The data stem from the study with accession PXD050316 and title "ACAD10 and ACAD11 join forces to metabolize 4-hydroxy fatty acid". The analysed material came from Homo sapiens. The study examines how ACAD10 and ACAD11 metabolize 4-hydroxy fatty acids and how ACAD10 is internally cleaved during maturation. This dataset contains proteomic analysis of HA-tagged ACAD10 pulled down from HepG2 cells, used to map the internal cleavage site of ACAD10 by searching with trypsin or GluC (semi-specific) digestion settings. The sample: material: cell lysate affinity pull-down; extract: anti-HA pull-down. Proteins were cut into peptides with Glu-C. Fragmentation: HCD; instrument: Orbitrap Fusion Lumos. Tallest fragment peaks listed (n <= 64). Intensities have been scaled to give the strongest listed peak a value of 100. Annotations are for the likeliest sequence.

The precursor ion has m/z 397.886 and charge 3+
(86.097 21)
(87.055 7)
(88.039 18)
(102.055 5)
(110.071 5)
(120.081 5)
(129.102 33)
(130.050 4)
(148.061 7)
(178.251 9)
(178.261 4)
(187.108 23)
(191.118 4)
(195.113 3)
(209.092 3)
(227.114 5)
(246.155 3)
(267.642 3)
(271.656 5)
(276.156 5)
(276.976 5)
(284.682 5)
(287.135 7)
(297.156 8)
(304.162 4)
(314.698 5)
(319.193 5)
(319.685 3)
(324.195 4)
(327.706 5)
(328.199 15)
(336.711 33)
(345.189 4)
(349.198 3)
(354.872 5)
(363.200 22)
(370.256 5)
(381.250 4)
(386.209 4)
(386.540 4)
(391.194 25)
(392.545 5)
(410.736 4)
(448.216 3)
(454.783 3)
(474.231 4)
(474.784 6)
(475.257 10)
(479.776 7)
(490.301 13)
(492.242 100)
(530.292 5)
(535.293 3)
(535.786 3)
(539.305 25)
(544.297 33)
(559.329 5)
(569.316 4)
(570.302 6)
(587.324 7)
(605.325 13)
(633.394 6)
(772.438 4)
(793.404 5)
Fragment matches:
- Imm-L/I, 86.097
- a1, 87.055
- Imm-E, 102.055
- y1-H2O, 130.050
- y1, 148.061
- y2-NH3, 287.135
- y2, 304.162
- int RST, 345.189
- y3, 391.194
- y4-H2O, 474.231
- y8^2+, 475.257
- y4, 492.242
- y9^2+, 539.305
- a5, 559.329
- b5-H2O, 569.316
- b5-NH3, 570.302
- b5, 587.324
- y5, 605.325
- y7, 793.404
ID: NKRSTITSRE
Assignment confidence: high
Elemental formula: C47H86N18O18
Calculated mass: 1190.6367 Da
Precursor neutral mass: 1190.636 Da
Specificity: one end was not made by the enzyme
Residues whose order the peaks leave open: S4-T5